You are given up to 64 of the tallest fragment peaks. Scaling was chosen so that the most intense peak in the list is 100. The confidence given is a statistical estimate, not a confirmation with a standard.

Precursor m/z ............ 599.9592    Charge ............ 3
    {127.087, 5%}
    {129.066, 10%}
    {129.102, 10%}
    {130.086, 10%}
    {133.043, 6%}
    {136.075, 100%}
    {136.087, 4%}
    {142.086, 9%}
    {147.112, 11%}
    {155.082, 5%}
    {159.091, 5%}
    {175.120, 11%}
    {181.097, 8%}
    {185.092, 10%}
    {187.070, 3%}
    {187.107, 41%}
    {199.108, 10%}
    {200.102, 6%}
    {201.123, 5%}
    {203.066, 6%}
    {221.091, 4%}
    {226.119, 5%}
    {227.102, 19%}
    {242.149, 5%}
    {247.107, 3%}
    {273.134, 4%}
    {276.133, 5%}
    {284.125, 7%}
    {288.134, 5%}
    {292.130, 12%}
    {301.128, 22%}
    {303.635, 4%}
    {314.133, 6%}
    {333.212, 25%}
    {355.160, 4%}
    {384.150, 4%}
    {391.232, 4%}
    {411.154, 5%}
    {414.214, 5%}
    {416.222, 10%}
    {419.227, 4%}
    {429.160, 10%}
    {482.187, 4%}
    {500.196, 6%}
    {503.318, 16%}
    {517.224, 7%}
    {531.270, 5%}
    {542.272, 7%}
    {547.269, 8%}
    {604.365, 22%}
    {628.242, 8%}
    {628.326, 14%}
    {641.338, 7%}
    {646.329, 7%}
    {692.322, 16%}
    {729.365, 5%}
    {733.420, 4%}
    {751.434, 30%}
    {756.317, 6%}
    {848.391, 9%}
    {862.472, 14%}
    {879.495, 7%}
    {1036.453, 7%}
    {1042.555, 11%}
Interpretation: AGPESDAQYQFTGIK[Carboxymethyl]K - 0.75
Ions assigned: 147.112 -> y1, 333.212 -> y2, 503.318 -> y4, 604.365 -> y5, 751.434 -> y6, 879.495 -> y7, 1042.555 -> y8, 129.066 -> b2, 226.119 -> b3, 355.160 -> b4, 756.317 -> b8, 129.102 -> y1-H2O, 130.086 -> y1-NH3, 733.420 -> y6-H2O, 862.472 -> y7-NH3, 127.087 -> internal GP-CO, 155.082 -> internal GP, 187.070 -> internal DA, 199.108 -> internal PE-CO, 200.102 -> internal AQ, 203.066 -> internal SD, 227.102 -> internal PE, 276.133 -> internal QF, 284.125 -> internal GPE, 292.130 -> internal QY, 314.133 -> internal PES, 419.227 -> internal FTGI, 429.160 -> internal PESD, 500.196 -> internal PESDA, 136.075 -> imm(Y)

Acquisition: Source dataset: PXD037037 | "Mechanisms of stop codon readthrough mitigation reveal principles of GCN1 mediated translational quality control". Species in the dataset: Caenorhabditis elegans and Homo sapiens. The digesting enzyme was trypsin. Fragmentation: HCD; instrument: Q Exactive HF.